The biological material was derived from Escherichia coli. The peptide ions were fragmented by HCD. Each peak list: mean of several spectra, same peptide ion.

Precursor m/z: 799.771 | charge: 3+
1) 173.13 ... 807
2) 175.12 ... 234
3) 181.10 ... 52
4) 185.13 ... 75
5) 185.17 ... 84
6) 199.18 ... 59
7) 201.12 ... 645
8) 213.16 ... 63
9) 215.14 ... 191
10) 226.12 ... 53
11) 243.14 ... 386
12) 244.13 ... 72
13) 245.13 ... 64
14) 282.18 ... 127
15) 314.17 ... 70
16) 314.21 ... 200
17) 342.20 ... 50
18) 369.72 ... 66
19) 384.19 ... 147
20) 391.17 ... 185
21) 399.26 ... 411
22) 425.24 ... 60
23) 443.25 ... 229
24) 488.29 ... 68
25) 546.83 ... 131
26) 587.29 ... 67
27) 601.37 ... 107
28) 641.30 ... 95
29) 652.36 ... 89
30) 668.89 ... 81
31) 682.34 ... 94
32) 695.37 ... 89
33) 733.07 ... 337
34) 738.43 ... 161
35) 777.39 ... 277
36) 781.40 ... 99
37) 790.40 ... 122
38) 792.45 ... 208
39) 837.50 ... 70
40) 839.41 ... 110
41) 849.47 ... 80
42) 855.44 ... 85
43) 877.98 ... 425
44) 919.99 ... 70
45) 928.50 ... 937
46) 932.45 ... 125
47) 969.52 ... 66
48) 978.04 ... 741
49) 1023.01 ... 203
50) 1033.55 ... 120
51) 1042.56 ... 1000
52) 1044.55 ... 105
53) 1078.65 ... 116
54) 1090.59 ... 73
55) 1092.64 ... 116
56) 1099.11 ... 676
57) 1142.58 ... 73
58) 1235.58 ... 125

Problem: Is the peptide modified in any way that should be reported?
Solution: Modifications to report: none.

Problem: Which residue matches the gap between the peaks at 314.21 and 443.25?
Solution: The difference is 129.04, which corresponds to glutamate (E), residue mass 129.04.

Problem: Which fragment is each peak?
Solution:
ion	m/z
y1 +R	175.12
y4 +IAE	488.29
y5 +L	601.37
y6 +H	738.43
y6++	369.72
y7 +V	837.50
y9 +QL	1078.65
y13++	792.45
y14++ +N	849.47
y15++ +G	877.98
y16++ +T	928.50
y17++ +V	978.04
y18++ +E	1042.56
y18+++	695.37
y19++ +I	1099.11
y19+++	733.07
b2 +SI	201.12
b3 +I	314.21
b4 +E	443.25
y16-NH3++	919.99
y17-NH3++	969.52
y18-H2O++	1033.55
y19-NH3++	1090.59
b4-H2O	425.24
a2	173.13
internal-IA	185.13
internal-LV-CO	185.17
internal-LV	213.16
internal-IE-CO	215.14
internal-IE	243.14
internal-IAE	314.17
internal-IEV	342.20

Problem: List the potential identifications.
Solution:
1. SIIEVTGNPRHDQLVHLIAER [99%]